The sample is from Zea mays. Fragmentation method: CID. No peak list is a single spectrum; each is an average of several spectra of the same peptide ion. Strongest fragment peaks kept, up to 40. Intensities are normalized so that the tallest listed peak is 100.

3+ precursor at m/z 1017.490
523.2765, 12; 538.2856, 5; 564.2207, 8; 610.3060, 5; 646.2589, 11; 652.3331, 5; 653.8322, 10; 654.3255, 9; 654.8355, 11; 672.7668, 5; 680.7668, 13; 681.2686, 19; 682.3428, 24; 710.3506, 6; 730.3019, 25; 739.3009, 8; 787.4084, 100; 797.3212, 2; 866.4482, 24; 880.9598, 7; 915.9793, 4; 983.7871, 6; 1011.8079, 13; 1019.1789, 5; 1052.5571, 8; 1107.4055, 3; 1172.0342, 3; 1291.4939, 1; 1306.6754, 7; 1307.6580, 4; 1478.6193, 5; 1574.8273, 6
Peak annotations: 538.2856 = y4, 652.3331 = y5 +N, 1306.6754 = y13, 653.8322 = y13++, 682.3428 = y14++ +G, 787.4084 = y16++ +PL, 915.9793 = y19++ +ASV, 564.2207 = b7, 1107.4055 = b12, 1291.4939 = b14 +LA, 1011.8079 = precursor-NH3+++, 523.2765 = internal PLGPGT, 654.3255 = y13++ 13C, 654.8355 = y13++ 13C2, 1307.6580 = y13 13C
Possible peptides:
1. AGSSSSSPDDESLASVPLGPGTSVGVGNYVTR 0.90
PTMs: none
Bonds covered: 9 of 31